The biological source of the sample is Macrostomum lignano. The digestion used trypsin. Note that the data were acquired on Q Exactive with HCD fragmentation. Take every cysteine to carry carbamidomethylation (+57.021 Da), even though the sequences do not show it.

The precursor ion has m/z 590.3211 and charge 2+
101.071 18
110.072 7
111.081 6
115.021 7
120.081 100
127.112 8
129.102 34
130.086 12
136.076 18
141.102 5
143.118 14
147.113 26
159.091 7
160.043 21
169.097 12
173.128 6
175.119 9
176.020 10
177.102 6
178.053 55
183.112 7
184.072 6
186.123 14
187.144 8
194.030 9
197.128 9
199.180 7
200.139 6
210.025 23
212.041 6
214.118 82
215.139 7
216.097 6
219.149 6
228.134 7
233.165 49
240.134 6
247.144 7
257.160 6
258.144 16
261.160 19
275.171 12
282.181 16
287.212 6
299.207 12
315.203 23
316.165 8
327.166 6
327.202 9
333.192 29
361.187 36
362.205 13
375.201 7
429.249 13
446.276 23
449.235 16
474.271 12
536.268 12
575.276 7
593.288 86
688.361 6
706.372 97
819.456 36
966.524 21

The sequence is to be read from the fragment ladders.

The precursor at m/z 590.3211, charge 2+, has a neutral mass of 1178.628 Da.

With water plus a proton (19.018) as the starting point, the y ladder from the C-terminus reads:
y1 147.113: +128.095 = K
y2 275.171: +128.058 = Q
y3 362.205: +87.034 = S
y4 449.235: +87.030 = S
y5 536.268: +87.033 = S
y6 593.288: +57.020 = G
y7 706.372: +113.084 = L/I
y8 819.456: +113.084 = L/I
y9 966.524: +147.068 = F
From the last y ion up to MH+: 213.11 = a gap that could be G + R, or N + V

Here is the b series, read from the N-terminus and starting from a proton (1.007):
b ion 214.118: +213.111 = a gap that could be G + R, or N + V
b ion 361.187: +147.069 = F
b ion 474.271: +113.084 = L/I

Combined: [213.111 Da]FLLGSSSQK. These steps give only the mass of each gap. Each L may be isoleucine.

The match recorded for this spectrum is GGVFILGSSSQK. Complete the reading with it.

Gap 213.111 -> GGV (213.111)
Calculated mass 1178.630 Da; observed 1178.628 Da.

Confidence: very strong
Explained peaks:
101.07 imm(Q)
120.08 imm(F)
129.10 y_1-H2O
130.09 y_1-NH3
147.11 y_1
186.12 a_3
214.12 b_3
216.10 SQ internal
219.15 VF-CO internal
233.17 FI-CO internal
247.14 VF internal
257.16 y_2-H2O
258.14 y_2-NH3
261.16 FI internal
275.17 y_2
333.19 a_4
361.19 b_4
362.21 y_3
446.28 a_5
449.24 y_4
474.27 b_5
536.27 y_5
575.28 y_6-H2O
593.29 y_6
688.36 y_7-H2O
706.37 y_7
819.46 y_8
966.52 y_9